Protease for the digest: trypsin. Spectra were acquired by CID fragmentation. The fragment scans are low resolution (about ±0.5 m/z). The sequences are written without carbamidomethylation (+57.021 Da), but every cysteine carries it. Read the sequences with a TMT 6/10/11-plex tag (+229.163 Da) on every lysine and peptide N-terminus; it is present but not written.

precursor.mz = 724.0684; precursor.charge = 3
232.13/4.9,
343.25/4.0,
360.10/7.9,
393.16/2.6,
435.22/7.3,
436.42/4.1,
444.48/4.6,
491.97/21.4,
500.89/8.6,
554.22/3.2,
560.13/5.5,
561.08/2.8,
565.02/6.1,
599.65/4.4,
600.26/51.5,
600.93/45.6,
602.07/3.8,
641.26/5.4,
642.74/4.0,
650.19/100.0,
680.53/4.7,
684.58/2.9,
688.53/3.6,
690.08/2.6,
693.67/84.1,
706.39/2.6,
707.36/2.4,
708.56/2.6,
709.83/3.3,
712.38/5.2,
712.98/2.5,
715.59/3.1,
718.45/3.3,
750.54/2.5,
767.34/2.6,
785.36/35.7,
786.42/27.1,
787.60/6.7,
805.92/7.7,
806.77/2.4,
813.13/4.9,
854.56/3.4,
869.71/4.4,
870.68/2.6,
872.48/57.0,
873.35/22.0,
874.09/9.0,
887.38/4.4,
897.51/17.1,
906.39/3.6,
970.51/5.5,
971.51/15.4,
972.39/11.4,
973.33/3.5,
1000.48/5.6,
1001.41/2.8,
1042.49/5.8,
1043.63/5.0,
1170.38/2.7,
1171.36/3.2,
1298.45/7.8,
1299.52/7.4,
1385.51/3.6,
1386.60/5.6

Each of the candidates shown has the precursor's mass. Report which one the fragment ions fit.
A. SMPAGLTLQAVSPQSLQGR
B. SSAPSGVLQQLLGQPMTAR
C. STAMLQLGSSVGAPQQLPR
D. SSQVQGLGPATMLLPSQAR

Selected: A, SMPAGLTLQAVSPQSLQGR.

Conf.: 99%
Marked peaks:
650.19 b11++
693.67 b12++
872.48 y8
600.26 b10++
785.36 y7
873.35 y8 M+1
971.51 y9
972.39 y9 M+1
500.89 b8++
360.10 y3
805.92 b14++
1042.49 y10
1000.48 b8
560.13 y5
232.13 y2
887.38 b7
1001.41 b8 M+1
767.34 y7-H2O